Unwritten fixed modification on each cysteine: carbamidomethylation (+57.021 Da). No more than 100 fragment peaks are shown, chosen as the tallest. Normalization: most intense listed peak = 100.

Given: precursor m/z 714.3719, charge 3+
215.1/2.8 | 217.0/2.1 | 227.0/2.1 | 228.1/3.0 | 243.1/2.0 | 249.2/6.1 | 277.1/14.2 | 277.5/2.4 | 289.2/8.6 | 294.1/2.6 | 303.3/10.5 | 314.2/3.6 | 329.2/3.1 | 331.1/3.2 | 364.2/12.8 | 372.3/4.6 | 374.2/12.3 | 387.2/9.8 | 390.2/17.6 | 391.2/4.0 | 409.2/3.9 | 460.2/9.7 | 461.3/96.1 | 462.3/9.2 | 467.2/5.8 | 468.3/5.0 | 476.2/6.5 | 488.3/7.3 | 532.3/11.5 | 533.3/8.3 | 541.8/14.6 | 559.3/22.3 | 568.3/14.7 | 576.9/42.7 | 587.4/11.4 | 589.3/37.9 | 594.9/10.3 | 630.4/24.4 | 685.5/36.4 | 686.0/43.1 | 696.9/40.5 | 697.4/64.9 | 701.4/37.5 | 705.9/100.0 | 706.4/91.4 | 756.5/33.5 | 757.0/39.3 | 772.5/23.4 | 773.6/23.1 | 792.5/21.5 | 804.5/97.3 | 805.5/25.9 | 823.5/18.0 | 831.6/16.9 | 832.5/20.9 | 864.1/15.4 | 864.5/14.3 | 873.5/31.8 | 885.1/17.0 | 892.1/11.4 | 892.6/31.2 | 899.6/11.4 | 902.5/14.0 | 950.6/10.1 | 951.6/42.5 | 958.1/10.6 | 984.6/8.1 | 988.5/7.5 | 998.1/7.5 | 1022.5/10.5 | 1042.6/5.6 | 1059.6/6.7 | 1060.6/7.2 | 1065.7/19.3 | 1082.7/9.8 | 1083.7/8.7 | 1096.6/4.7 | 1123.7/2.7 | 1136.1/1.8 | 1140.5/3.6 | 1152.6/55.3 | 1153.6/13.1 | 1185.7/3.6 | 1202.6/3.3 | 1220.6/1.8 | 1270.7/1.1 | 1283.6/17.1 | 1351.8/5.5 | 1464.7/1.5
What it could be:
#1 [+43.0058]-AIMEAAAATDAPVILQASAGAR	0.90
Modified residues: carbamylation on the N-terminus | Chemical formula: C90H153N27O31S | Precursor error: -0.4 ppm | Explained intensity: 28% | Protein: Fructose-1,6-bisphosphate aldolase (BAE27_14750, A0A1E7YIX5) | Residues: 33-54 | Protein's organism: Acidithiobacillus caldus
Assigned peaks: y3 (303.3) | y4 (374.2) | y5 (461.3) | y5+i (462.3) | b4 (488.3) | y6 (532.3) | y11(2+) (541.8) | b5 (559.3) | b6 (630.4) | y14(2+) (685.5) | b7 (701.4) | y16(2+) (756.5) | b8 (772.5) | y8 (773.6) | b9 (873.5) | y19(2+) (892.1) | b10 (988.5) | b11 (1059.6) | y11-NH3 (1065.7) | y11 (1082.7) | y14-H2O (1351.8)

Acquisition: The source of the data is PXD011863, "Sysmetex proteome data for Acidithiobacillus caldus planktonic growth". The origin of the sample is Acidithiobacillus caldus. Part of a biomining project studying planktonic and mineral-attached (biofilm) cells of acidophilic bacteria during chalcopyrite bioleaching, alone or in combinations and inoculation orders. This dataset holds proteomes of planktonic Acidithiobacillus caldus cells. The sample: material: planktonic cells. For digestion, trypsin was used. MS/MS acquired on LTQ Orbitrap Elite. Expect fragment mass errors of up to 0.5 m/z.